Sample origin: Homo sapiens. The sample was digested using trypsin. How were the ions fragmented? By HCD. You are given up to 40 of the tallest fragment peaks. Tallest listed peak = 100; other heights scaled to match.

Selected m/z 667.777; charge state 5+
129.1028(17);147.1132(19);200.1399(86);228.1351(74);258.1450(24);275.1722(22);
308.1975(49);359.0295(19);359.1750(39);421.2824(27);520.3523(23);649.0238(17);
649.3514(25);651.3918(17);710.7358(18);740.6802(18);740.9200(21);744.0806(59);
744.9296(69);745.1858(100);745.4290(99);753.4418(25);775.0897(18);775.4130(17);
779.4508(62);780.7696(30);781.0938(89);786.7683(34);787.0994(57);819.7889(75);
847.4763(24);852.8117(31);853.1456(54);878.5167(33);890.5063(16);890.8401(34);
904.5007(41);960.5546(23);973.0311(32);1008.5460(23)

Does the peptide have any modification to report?
No modification to report.

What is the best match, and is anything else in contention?
#1 NLMPPLLVVQTLAHNSTATLSVIRDYLVQK 99%

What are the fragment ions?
[(147.1132, "y1"), (275.1722, "y2"), (753.4418, "y13^2+"), (847.4763, "y15^2+"), (904.5007, "y16^2+"), (973.0311, "y17^2+"), (649.0238, "y17^3+"), (1008.5460, "y18^2+"), (744.0806, "y20^3+"), (786.7683, "y21^3+"), (819.7889, "y22^3+"), (852.8117, "y23^3+"), (890.5063, "y24^3+"), (960.5546, "y26^3+"), (228.1351, "b2"), (359.1750, "b3"), (779.4508, "b7"), (878.5167, "b8"), (129.1028, "y1-18"), (258.1450, "y2-17"), (744.9296, "y13-17^2+"), (200.1399, "a2"), (308.1975, "int(PPL)"), (421.2824, "int(PPLL)"), (520.3523, "int(PPLLV)"), (745.4290, "y13-17^2+ isotope"), (787.0994, "y21^3+ isotope"), (853.1456, "y23^3+ isotope"), (890.8401, "y24^3+ isotope")]

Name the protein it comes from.
Vacuolar protein sorting-associated protein 11 homolog (VPS11, Q9H270), residues 749 to 778.

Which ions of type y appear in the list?
y1, y2, y13, y15, y16, y17, y18, y20, y21, y22, y23, y24 and y26.

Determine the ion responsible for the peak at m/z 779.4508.
The ion observed at m/z 779.4508 is b7. It represents the first 7 residues (NLMPPLL), charge 1+.